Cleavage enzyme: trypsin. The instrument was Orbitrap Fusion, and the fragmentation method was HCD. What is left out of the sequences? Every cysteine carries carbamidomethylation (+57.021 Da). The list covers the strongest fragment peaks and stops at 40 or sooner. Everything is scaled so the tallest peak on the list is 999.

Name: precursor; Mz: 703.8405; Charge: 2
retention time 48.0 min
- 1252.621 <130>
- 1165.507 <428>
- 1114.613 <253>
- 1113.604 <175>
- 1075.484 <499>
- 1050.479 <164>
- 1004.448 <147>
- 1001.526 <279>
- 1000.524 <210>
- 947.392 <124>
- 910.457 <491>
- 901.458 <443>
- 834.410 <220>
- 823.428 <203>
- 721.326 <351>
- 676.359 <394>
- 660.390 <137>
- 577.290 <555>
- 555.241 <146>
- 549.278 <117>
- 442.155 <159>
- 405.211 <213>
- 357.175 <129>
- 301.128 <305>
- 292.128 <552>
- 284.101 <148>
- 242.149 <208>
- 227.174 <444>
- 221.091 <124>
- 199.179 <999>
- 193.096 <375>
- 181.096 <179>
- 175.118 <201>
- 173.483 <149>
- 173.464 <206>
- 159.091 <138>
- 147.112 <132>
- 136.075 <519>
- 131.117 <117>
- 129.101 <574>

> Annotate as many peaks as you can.
y1 = 175.12; b2 = 242.15; b3 = 357.18; y4 = 549.28; b5-H2O = 555.24; y6 = 721.33; y7 = 834.41; y9 = 1050.48; y10 = 1165.51

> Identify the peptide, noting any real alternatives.
LQDSEIGDTCLR
Certainty: strong, 90%